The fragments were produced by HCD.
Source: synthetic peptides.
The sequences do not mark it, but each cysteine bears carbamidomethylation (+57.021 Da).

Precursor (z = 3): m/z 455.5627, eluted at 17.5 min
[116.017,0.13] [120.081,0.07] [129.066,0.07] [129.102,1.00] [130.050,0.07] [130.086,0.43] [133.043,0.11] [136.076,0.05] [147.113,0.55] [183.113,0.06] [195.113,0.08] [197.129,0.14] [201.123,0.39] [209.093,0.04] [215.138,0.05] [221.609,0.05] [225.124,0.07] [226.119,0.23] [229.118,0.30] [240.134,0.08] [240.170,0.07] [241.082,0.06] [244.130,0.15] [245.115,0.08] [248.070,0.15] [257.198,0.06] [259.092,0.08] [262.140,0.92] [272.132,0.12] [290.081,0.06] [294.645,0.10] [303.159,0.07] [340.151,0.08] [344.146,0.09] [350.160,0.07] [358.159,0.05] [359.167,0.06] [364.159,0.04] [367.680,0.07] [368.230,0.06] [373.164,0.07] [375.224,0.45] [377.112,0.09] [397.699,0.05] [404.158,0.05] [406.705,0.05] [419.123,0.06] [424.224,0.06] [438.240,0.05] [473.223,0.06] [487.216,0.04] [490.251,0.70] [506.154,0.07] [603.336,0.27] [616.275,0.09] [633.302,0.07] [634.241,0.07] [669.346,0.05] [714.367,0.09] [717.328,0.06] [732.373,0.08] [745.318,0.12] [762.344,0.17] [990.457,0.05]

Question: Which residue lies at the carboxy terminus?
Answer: K (lysine).

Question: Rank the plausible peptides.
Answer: KKSCEEIDLDK
Confidence: secure

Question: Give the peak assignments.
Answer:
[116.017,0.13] [n/a] [120.081,0.07] [n/a] [129.066,0.07] [n/a] [129.102,1.00] [b2(2+)] [130.050,0.07] [n/a] [130.086,0.43] [y1-NH3] [133.043,0.11] [C(cam) immonium] [136.076,0.05] [n/a] [147.113,0.55] [y1] [183.113,0.06] [n/a] [195.113,0.08] [n/a] [197.129,0.14] [n/a] [201.123,0.39] [int ID-CO] [209.093,0.04] [n/a] [215.138,0.05] [n/a] [221.609,0.05] [n/a] [225.124,0.07] [n/a] [226.119,0.23] [n/a] [229.118,0.30] [int ID] [240.134,0.08] [n/a] [240.170,0.07] [b2-NH3] [241.082,0.06] [int EE-H2O] [244.130,0.15] [y2-H2O] [245.115,0.08] [y2-NH3] [248.070,0.15] [int SC] [257.198,0.06] [b2] [259.092,0.08] [int EE] [262.140,0.92] [y2] [272.132,0.12] [n/a] [290.081,0.06] [int CE] [294.645,0.10] [n/a] [303.159,0.07] [n/a] [340.151,0.08] [int EID-H2O] [344.146,0.09] [int DLD] [350.160,0.07] [n/a] [358.159,0.05] [int EID] [359.167,0.06] [n/a] [364.159,0.04] [n/a] [367.680,0.07] [n/a] [368.230,0.06] [n/a] [373.164,0.07] [b6-NH3(2+)] [375.224,0.45] [y3] [377.112,0.09] [int SCE] [397.699,0.05] [n/a] [404.158,0.05] [n/a] [406.705,0.05] [n/a] [419.123,0.06] [int CEE] [424.224,0.06] [n/a] [438.240,0.05] [n/a] [473.223,0.06] [y4-NH3] [487.216,0.04] [b8-NH3(2+)] [490.251,0.70] [y4] [506.154,0.07] [int SCEE] [603.336,0.27] [y5] [616.275,0.09] [b5-NH3] [633.302,0.07] [b5] [634.241,0.07] [n/a] [669.346,0.05] [n/a] [714.367,0.09] [y6-H2O] [717.328,0.06] [n/a] [732.373,0.08] [y6] [745.318,0.12] [b6-NH3] [762.344,0.17] [b6] [990.457,0.05] [b8]

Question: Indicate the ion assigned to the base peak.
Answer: The identity of the m/z 129.102 peak is b2(2+): the first 2 residues (KK), charge 2+.